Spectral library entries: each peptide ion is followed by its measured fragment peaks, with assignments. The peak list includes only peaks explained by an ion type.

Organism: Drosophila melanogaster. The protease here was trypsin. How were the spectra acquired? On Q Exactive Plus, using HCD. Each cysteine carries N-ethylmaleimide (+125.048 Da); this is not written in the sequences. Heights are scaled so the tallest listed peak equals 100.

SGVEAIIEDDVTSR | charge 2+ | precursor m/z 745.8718
```
mz=157.134 | abundance=7 | ion=internal AI-CO
mz=173.092 | abundance=10 | ion=internal EA-CO
mz=175.119 | abundance=19 | ion=y1
mz=185.128 | abundance=7 | ion=internal AI
mz=201.087 | abundance=18 | ion=internal EA
mz=201.123 | abundance=8 | ion=internal VT
mz=215.139 | abundance=10 | ion=internal IE-CO
mz=226.119 | abundance=8 | ion=b3-H2O
mz=229.119 | abundance=10 | ion=internal VE
mz=243.134 | abundance=7 | ion=internal IE
mz=244.129 | abundance=21 | ion=b3
mz=300.155 | abundance=6 | ion=internal VEA
mz=330.129 | abundance=8 | ion=internal DDV
mz=355.161 | abundance=9 | ion=b4-H2O
mz=363.199 | abundance=6 | ion=y3
mz=373.172 | abundance=13 | ion=b4
mz=416.214 | abundance=10 | ion=a5
mz=426.199 | abundance=9 | ion=b5-H2O
mz=444.209 | abundance=39 | ion=b5
mz=462.269 | abundance=9 | ion=y4
mz=529.299 | abundance=8 | ion=a6
mz=557.293 | abundance=18 | ion=b6
mz=577.296 | abundance=10 | ion=y5
mz=692.321 | abundance=18 | ion=y6
mz=821.363 | abundance=43 | ion=y7
mz=934.447 | abundance=100 | ion=y8
mz=1047.532 | abundance=49 | ion=y9
mz=1118.569 | abundance=31 | ion=y10
mz=1247.610 | abundance=14 | ion=y11
```
Assignment confidence: 0.99

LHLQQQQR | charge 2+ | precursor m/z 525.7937
```
mz=84.045 | abundance=9 | ion=Q-NH3 immonium
mz=86.097 | abundance=16 | ion=L/I immonium
mz=101.071 | abundance=8 | ion=Q immonium
mz=110.072 | abundance=17 | ion=H immonium
mz=175.119 | abundance=15 | ion=y1
mz=223.155 | abundance=15 | ion=a2
mz=251.150 | abundance=100 | ion=b2
mz=364.234 | abundance=33 | ion=b3
mz=469.252 | abundance=88 | ion=y7 2+
mz=559.294 | abundance=13 | ion=y4
mz=687.352 | abundance=35 | ion=y5
mz=800.437 | abundance=90 | ion=y6
```
Assignment confidence: 0.99

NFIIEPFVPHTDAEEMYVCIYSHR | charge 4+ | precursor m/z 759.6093
```
mz=215.139 | abundance=15 | ion=internal IE-CO
mz=217.134 | abundance=12 | ion=internal PF-CO
mz=227.176 | abundance=18 | ion=internal II
mz=234.124 | abundance=100 | ion=a2
mz=235.117 | abundance=11 | ion=internal PH
mz=243.134 | abundance=13 | ion=internal IE
mz=245.129 | abundance=32 | ion=internal PF
mz=262.119 | abundance=58 | ion=b2
mz=344.197 | abundance=17 | ion=internal PFV
mz=357.193 | abundance=5 | ion=b3-H2O
mz=358.177 | abundance=6 | ion=b3-NH3
mz=375.203 | abundance=54 | ion=b3
mz=399.210 | abundance=14 | ion=y3
mz=452.212 | abundance=9 | ion=y6 2+
mz=501.746 | abundance=8 | ion=y7 2+
mz=562.275 | abundance=25 | ion=y4
mz=583.276 | abundance=5 | ion=y8 2+
mz=675.357 | abundance=16 | ion=y5
mz=692.637 | abundance=8 | ion=y16 3+
mz=807.033 | abundance=20 | ion=y19 3+
mz=903.414 | abundance=60 | ion=y6
mz=989.922 | abundance=7 | ion=y15 2+
mz=1002.483 | abundance=35 | ion=y7
mz=1029.443 | abundance=13 | ion=y16-H2O 2+
mz=1038.451 | abundance=98 | ion=y16 2+
mz=1087.988 | abundance=8 | ion=y17 2+
mz=1165.545 | abundance=22 | ion=y8
mz=1210.046 | abundance=35 | ion=y19 2+
mz=1265.557 | abundance=7 | ion=y20-H2O 2+
mz=1296.591 | abundance=8 | ion=y9
mz=1425.628 | abundance=6 | ion=y10
mz=1625.707 | abundance=5 | ion=y12
mz=1740.725 | abundance=5 | ion=y13
mz=1841.784 | abundance=7 | ion=y14
mz=2075.889 | abundance=5 | ion=y16
```
Assignment confidence: 0.99

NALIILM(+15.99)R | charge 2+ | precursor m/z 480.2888
```
mz=86.097 | abundance=100 | ion=L/I immonium
mz=87.056 | abundance=4 | ion=a1
mz=104.053 | abundance=3 | ion=M immonium
mz=157.134 | abundance=3 | ion=internal AL-CO
mz=158.093 | abundance=43 | ion=a2
mz=175.119 | abundance=9 | ion=y1
mz=185.128 | abundance=3 | ion=internal AL
mz=186.087 | abundance=34 | ion=b2
mz=199.180 | abundance=10 | ion=internal LI-CO
mz=227.175 | abundance=7 | ion=internal LI
mz=271.177 | abundance=5 | ion=a3
mz=281.161 | abundance=3 | ion=b3-H2O
mz=282.145 | abundance=4 | ion=b3-NH3
mz=299.171 | abundance=40 | ion=b3
mz=322.154 | abundance=4 | ion=y2
mz=371.240 | abundance=5 | ion=y3-CH4SO
mz=412.255 | abundance=4 | ion=b4
mz=435.239 | abundance=10 | ion=y3
mz=484.324 | abundance=17 | ion=y4-CH4SO
mz=548.323 | abundance=32 | ion=y4
mz=597.409 | abundance=25 | ion=y5-CH4SO
mz=661.407 | abundance=38 | ion=y5
mz=710.493 | abundance=18 | ion=y6-CH4SO
mz=774.491 | abundance=19 | ion=y6
```
Assignment confidence: 0.99

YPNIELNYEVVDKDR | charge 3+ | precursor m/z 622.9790
```
mz=136.076 | abundance=100 | ion=Y immonium
mz=175.119 | abundance=31 | ion=y1
mz=200.140 | abundance=22 | ion=internal NI-CO
mz=212.103 | abundance=19 | ion=internal PN
mz=228.135 | abundance=16 | ion=internal NI
mz=233.128 | abundance=15 | ion=a2
mz=261.123 | abundance=12 | ion=b2
mz=316.672 | abundance=8 | ion=y5 2+
mz=325.187 | abundance=7 | ion=internal PNI
mz=366.206 | abundance=11 | ion=y6 2+
mz=375.166 | abundance=8 | ion=b3
mz=418.241 | abundance=27 | ion=y3
mz=454.230 | abundance=9 | ion=internal PNIE
mz=533.268 | abundance=37 | ion=y4
mz=568.625 | abundance=51 | ion=y14 3+
mz=625.826 | abundance=16 | ion=y10 2+
mz=632.337 | abundance=50 | ion=y5
mz=681.346 | abundance=11 | ion=y11-H2O 2+
mz=690.343 | abundance=31 | ion=y11 2+
mz=731.405 | abundance=47 | ion=y6
mz=746.887 | abundance=9 | ion=y12 2+
mz=803.909 | abundance=29 | ion=y13 2+
mz=844.417 | abundance=18 | ion=b7
mz=852.436 | abundance=12 | ion=y14 2+
mz=860.448 | abundance=27 | ion=y7
mz=1023.513 | abundance=11 | ion=y8
mz=1137.552 | abundance=17 | ion=y9
mz=1250.633 | abundance=8 | ion=y10
mz=1379.683 | abundance=9 | ion=y11
```
Assignment confidence: 0.99